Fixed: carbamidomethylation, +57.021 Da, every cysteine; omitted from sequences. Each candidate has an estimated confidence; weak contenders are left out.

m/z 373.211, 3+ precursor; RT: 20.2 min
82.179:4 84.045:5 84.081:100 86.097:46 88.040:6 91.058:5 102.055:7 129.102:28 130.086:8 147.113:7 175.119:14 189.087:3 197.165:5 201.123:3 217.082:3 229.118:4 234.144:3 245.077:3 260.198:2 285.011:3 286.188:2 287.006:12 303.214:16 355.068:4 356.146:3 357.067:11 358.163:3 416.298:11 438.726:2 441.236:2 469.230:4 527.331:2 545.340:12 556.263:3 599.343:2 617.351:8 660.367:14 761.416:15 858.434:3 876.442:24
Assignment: KIDTDEIKR
Confidence in the match: very strong
Mods: none
Molecular formula: C47H84N14O17
Intensity explained: 74%
Precursor neutral mass: 1116.611 Da
Peaks accounted for:
immonium E-H2O 84.045
immonium K-NH3 84.081
immonium L/I 86.097
immonium D 88.040
immonium E 102.055
y1 175.119
DT-CO internal 189.087
ID-CO internal 201.123
DT internal 217.082
ID internal 229.118
DE internal 245.077
y2-NH3 286.188
y2 303.214
DEI internal 358.163
y3 416.298
y7++ 438.726
b4-NH3 441.236
y4-H2O 527.331
y4 545.340
b5-NH3 556.263
y5 660.367
y6 761.416
y7-H2O 858.434
y7 876.442

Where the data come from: The sample is from Schistosoma mansoni. Sample details: material: esophageal fragment; time: adult, 45 days after mouse infection. Proteolysis was carried out with trypsin.